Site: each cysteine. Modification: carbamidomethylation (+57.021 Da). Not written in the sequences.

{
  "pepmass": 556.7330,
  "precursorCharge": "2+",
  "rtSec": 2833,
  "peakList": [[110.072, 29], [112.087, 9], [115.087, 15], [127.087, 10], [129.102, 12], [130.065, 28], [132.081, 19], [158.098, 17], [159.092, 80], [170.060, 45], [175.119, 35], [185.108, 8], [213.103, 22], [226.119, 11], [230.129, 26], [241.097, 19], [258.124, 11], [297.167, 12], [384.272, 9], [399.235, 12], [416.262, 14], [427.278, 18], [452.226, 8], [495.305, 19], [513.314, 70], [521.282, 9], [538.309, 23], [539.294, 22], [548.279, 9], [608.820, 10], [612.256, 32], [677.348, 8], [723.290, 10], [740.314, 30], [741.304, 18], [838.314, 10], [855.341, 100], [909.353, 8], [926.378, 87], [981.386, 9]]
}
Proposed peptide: WAN(deam)QCNYR - 80%; WANQ(deam)CNYR - 20%
Protein match: Cysteine-rich secretory protein 3 (CRISP3, P54108)
Residues: 76-83
Observed mass: 1111.451 Da
Interpreted peaks, assuming the first: 175.12 [y1]; 452.23 [y3]; 612.26 [y4]; 740.31 [y5]; 855.34 [y6]; 926.38 [y7]; 258.12 [b2]; 723.29 [y5-NH3]; 838.31 [y6-NH3]; 909.35 [y7-NH3]; 230.13 [a2]; 112.09 [immonium R-NH3]; 159.09 [immonium W]

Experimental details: In terms of species, the sample is from Homo sapiens. The sample: material: stimulated saliva; extract: LysC and trypsin digest; method: nano-LC C18 reversed phase, Q Exactive HF, top12 DDA HCD. The digest was prepared with trypsin. For these spectra the fragmentation method was HCD.